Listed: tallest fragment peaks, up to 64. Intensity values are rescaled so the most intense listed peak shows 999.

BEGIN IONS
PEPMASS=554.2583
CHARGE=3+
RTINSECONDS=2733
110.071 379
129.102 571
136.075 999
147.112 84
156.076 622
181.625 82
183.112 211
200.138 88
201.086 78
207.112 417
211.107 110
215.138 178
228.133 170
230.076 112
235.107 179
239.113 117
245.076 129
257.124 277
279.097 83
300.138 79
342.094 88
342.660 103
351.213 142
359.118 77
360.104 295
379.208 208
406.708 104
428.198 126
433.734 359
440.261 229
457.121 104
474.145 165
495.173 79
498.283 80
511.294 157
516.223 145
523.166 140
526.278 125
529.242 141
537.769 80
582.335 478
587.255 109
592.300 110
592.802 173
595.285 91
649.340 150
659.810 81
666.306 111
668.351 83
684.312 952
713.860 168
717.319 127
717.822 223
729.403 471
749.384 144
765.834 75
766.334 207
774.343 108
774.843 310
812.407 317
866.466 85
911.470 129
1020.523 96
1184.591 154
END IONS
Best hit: LNDEDYVKPAMQTH
Confidence in the match: high, 99%
Also possible: none close
Modified residues: none; Chemical formula: C71H109N19O25S; Bonds covered: 11 of 13; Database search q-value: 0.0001; Peptide ends: one end was not made by the enzyme; Residues whose order the peaks leave open: D5-Y6, M11-Q12
Peak labels:
| m/z | ion |
|---|---|
| 110.07 | imm H |
| 136.08 | imm Y |
| 156.08 | y1 |
| 200.14 | a2 |
| 211.11 | b2-NH3 |
| 228.13 | b2 |
| 230.08 | ND internal |
| 239.11 | y2-H2O |
| 245.08 | DE internal |
| 257.12 | y2 |
| 279.10 | DY internal |
| 300.14 | PAM internal |
| 342.09 | DED-H2O internal |
| 342.66 | y6++ |
| 359.12 | NDE internal |
| 360.10 | DED internal |
| 406.71 | y7++ |
| 428.20 | PAMQ internal |
| 474.15 | NDED internal |
| 516.22 | y4 |
| 523.17 | DEDY internal |
| 529.24 | b9-NH3++ |
| 587.26 | y5 |
| 595.29 | y10++ |
| 659.81 | y11++ |
| 666.31 | y6-H2O |
| 684.31 | y6 |
| 717.32 | y12++ |
| 765.83 | y13-NH3++ |
| 774.34 | y13++ |
| 812.41 | y7 |
| 911.47 | y8 |

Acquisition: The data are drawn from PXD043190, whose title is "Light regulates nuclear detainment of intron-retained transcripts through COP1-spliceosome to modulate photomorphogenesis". Sampled organism(s): Arabidopsis thaliana. Sample conditions: genotype: DCS3 overexpression (HA tag); treatment: immunoprecipitation bait DCS3 (HA tag). enzyme=trypsin. How were the spectra acquired? On Orbitrap Fusion, using HCD.